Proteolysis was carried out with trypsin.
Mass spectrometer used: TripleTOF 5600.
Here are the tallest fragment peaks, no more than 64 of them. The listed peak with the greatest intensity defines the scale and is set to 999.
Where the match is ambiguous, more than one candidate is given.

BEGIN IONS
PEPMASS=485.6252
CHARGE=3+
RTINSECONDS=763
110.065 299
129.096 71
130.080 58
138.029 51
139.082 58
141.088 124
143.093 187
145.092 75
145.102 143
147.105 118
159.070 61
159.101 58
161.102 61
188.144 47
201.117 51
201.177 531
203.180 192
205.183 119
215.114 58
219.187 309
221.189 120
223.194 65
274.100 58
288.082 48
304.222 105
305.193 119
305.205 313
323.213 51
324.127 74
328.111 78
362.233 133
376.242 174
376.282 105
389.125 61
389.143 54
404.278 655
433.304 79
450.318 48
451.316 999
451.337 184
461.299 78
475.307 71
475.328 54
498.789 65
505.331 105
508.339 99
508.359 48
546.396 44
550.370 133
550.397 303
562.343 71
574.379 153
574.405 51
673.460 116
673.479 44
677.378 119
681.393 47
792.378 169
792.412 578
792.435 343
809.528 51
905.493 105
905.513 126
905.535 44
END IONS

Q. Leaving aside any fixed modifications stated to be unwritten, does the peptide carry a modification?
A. Yes, it has an iTRAQ 8-plex tag on the N-terminus and an iTRAQ 8-plex tag on K8.

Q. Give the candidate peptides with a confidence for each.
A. [+304.2054]-VTGDDLVK[+304.2054]
Confidence: near certain, 99%

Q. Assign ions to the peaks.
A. {"internal GDD": 288.082, "a1": 376.282, "b1": 404.278, "y1": 451.316, "b2": 505.331, "y2": 550.397, "b3": 562.343, "b4": 677.378, "b5": 792.412, "b6": 905.493}

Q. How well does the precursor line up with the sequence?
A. Calculated m/z: 485.6273; error: -4.4 ppm.

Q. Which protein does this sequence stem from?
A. Tyrosinase copper-binding domain-containing protein (Ahy_A03g011634, A0A445DRA1), residues 133 to 140; the same sequence is also encoded elsewhere (other genes: 1).